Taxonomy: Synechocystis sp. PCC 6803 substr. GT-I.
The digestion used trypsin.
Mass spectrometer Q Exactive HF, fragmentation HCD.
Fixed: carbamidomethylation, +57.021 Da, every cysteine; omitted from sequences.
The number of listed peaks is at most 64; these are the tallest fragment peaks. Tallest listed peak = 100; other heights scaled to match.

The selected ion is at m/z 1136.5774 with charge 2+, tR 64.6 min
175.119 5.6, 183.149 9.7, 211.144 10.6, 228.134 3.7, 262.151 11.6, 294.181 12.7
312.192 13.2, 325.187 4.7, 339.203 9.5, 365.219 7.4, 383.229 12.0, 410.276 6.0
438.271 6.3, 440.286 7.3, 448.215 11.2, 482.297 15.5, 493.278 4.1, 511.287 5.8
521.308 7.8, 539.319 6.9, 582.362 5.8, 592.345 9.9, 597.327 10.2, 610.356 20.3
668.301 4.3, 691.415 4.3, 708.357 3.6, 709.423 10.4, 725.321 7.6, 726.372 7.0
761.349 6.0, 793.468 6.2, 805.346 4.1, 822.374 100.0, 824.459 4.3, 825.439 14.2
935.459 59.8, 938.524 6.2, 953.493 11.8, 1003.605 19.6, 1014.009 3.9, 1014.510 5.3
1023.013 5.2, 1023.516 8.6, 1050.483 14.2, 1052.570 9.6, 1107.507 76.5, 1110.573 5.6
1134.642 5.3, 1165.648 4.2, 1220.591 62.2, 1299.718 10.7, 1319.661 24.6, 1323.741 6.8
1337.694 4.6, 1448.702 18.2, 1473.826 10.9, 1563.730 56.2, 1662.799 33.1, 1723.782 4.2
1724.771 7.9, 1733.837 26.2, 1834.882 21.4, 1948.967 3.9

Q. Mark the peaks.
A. 175.119 y1; 262.151 y2; 448.215 y4; 668.301 y6; 725.321 y7; 822.374 y8; 935.459 y9; 1050.483 y10; 1107.507 y11; 1220.591 y12; 1319.661 y13; 1448.702 y14; 1563.730 y15; 1662.799 y16; 1733.837 y17; 1834.882 y18; 1023.013 y20 2+; 228.134 b3; 325.187 b4; 438.271 b5; 539.319 b6; 610.356 b7; 709.423 b8; 824.459 b9; 953.493 b10; 1052.570 b11; 1165.648 b12; 1337.694 b14; 805.346 y8-NH3; 1014.009 y20-H2O 2+; 521.308 b6-H2O; 592.345 b7-H2O; 691.415 b8-H2O; 410.276 a5; 582.362 a7; 183.149 internal PL-CO; 211.144 internal PL; 294.181 internal PLT-H2O; 312.192 internal PLT; 339.203 internal GAPL; 383.229 internal APLT; 482.297 internal PLTAV; 597.327 internal PLTAVD; 1014.510 y20-H2O 2+ isotope; 1023.516 y20 2+ isotope

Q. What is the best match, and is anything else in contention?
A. VGAPLTAVDEVLGDLPGGYGESR
How sure: 99%

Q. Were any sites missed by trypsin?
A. There are none.

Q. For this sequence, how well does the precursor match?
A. Calculated m/z 1136.5764 implies an error of +0.9 ppm.

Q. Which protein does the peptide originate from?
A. Sll0185 protein (sll0185, Q55770), residues 80 to 102.

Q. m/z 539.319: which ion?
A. m/z: 539.319 | Ion: b6 | Description: the first 6 residues (VGAPLT), charge 1+